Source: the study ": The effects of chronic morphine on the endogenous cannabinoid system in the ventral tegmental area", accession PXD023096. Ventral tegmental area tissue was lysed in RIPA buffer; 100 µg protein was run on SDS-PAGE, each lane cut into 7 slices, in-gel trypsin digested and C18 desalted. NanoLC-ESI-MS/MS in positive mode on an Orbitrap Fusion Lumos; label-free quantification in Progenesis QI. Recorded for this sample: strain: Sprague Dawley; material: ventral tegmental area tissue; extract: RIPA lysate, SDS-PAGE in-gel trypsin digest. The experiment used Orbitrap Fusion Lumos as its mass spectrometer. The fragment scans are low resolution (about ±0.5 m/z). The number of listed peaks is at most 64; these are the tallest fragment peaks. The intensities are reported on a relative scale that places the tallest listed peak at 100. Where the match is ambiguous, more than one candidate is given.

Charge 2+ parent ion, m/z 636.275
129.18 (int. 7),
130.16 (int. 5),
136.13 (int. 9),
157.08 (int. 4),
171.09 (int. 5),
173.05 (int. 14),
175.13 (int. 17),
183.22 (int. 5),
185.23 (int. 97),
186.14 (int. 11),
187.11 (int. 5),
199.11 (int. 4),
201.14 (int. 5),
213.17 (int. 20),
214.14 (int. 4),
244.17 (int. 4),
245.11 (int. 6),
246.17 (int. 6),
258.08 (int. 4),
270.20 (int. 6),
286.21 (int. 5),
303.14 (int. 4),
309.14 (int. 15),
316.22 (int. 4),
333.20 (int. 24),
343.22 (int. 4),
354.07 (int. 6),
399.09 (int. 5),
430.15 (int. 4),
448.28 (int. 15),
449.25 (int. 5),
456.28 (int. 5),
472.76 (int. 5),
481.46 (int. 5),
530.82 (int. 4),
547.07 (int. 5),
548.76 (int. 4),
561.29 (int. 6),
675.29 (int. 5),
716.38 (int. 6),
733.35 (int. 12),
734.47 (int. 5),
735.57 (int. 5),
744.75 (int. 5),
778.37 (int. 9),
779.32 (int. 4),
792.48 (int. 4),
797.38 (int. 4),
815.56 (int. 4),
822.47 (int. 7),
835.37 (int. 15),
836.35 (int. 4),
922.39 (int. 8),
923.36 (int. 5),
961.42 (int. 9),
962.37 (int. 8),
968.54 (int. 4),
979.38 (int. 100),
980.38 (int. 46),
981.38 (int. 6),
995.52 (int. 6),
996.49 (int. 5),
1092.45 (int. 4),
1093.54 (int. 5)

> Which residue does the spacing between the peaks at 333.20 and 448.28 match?
The difference is 115.08, which corresponds to aspartate (D), residue mass 115.03.

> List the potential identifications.
VIGS[Phospho]GCNLDSAR
Reliability: firm
Other candidates: none close

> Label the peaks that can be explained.
185.23 [a2], 333.20 [y3], 213.17 [b2], 175.13 [y1], 835.37 [y8], 448.28 [y4], 778.37 [y7], 961.42 [y10-H3PO4], 922.39 [b9-NH3], 270.20 [b3], 561.29 [y5], 246.17 [y2], 675.29 [y6], 923.36 [b9-NH3 13C], 449.25 [y4 13C], 316.22 [y3-NH3], 836.35 [y8 13C], 157.08 [y1-H2O], 430.15 [y4-H2O], 779.32 [y7 13C]

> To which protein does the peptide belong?
L-lactate dehydrogenase B chain (Ldhb, P42123), residues 159 to 170; it is shared, with other genes numbering 2.

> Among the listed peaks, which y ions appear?
y1, y2, y3, y4, y5, y6, y7 and y8.